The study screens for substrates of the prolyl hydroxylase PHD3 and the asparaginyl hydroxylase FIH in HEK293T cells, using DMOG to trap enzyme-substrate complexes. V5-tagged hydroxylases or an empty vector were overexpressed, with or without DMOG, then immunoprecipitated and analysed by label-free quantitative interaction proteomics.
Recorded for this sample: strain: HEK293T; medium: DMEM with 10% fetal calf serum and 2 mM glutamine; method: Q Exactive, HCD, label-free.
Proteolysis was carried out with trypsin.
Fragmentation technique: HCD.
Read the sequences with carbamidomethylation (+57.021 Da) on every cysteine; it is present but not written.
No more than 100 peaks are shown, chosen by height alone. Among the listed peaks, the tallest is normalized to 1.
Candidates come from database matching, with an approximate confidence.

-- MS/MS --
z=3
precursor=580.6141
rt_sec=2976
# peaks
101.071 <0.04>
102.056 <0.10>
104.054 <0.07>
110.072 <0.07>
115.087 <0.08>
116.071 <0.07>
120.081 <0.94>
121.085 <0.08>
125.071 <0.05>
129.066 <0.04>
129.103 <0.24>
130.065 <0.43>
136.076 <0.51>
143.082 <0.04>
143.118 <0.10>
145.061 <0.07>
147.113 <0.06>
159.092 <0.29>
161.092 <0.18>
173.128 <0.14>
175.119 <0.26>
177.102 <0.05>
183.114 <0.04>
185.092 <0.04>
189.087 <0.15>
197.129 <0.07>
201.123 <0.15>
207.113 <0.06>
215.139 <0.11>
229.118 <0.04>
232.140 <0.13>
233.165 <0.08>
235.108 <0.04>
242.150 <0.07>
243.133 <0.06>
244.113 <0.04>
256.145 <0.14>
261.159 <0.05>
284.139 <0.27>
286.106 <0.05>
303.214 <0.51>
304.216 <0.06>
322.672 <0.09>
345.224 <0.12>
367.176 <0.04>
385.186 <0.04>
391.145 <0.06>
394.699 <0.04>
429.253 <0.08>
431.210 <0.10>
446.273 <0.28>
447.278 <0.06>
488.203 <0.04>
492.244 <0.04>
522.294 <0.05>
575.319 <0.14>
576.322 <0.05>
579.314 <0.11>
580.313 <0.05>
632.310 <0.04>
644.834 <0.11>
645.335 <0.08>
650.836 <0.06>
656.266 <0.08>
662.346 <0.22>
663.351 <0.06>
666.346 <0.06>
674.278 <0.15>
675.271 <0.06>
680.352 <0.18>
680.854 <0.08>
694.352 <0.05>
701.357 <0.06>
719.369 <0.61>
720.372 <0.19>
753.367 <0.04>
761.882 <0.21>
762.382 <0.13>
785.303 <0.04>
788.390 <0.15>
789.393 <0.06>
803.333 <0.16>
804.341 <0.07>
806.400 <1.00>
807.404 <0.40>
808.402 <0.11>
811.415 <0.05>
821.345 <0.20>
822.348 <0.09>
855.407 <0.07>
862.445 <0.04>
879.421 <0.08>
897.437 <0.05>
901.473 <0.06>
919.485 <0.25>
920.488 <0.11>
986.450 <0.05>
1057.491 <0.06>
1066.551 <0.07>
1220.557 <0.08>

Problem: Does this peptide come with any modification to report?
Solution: No reportable modification.

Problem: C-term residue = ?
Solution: It is arginine (R).

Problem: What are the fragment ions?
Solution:
ion	m/z
Imm-E	102.056
Imm-F	120.081
Imm-F 13C	121.085
int. SG	145.061
Imm-W	159.092
a(2)	161.092
int. LS-CO	173.128
y(1)	175.119
int. LS-H2O	183.114
int. SP	185.092
b(2)	189.087
int. TL-H2O	197.129
int. LS	201.123
int. TL	215.139
y(2)	232.140
int. FL-CO	233.165
int. PW-CO	256.145
int. FL	261.159
int. PW	284.139
b(3)-H2O	286.106
y(6)-H2O++	322.672
y(3)	345.224
b(4)	391.145
y(8)-H2O++	394.699
int. PWF	431.210
y(4)	446.273
y(4) 13C	447.278
b(5)	488.203
y(5)	575.319
y(5) 13C	576.322
b(6)-H2O	656.266
y(6)	662.346
y(6) 13C	663.351
y(12)-H2O++	666.346
b(6)	674.278
y(7)-H2O	701.357
y(7)	719.369
y(7) 13C	720.372
y(8)-H2O	788.390
y(8)-H2O 13C	789.393
b(7)-H2O	803.333
b(7)-H2O 13C	804.341
y(8)	806.400
y(8) 13C	807.404
y(8) 13C2	808.402
b(7)	821.345
b(7) 13C	822.348
y(9)-H2O	901.473
y(9)	919.485
y(9) 13C	920.488
y(10)	1066.551

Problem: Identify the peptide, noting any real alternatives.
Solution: TSDSPWFLSGSETLGR [99%]